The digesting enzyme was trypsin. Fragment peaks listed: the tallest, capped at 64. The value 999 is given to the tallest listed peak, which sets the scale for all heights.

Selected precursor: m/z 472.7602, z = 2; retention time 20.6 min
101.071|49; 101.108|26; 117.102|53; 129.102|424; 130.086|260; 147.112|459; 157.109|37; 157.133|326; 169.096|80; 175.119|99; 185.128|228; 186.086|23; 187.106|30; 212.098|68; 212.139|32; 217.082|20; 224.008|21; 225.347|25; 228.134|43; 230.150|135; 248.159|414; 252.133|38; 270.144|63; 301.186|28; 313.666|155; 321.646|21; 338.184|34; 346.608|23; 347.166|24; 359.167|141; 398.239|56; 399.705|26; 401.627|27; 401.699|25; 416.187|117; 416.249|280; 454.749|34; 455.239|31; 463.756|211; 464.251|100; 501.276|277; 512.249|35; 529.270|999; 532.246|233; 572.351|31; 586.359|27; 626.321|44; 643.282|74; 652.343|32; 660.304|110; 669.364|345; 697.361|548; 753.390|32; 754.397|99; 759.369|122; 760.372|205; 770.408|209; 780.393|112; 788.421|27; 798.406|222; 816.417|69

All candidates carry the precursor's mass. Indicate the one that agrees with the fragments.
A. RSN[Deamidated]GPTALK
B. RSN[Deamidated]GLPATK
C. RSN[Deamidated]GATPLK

B; RSN[Deamidated]GLPATK. Tally of matched b and y ions: 7 for A, 13 for B and 7 for C.

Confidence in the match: 98%
Peak annotations:
y1 147.11
y2 248.16
y4 416.25
y6 586.36
y8 788.42
b3 359.17
b4 416.19
b5 529.27
b6 626.32
b6^2 313.67
b7 697.36
b8 798.41
b8^2 399.71
y1-H2O 129.10
y1-NH3 130.09
y2-H2O 230.15
y3-H2O 301.19
y4-H2O 398.24
y8-H2O 770.41
b5-NH3 512.25
b8-H2O 780.39
a5 501.28
a7 669.36
precursor-H2O^2 463.76
precursor-NH3^2 464.25
internal PA 169.10
internal PAT-H2O 252.13
internal PAT 270.14
imm K 101.11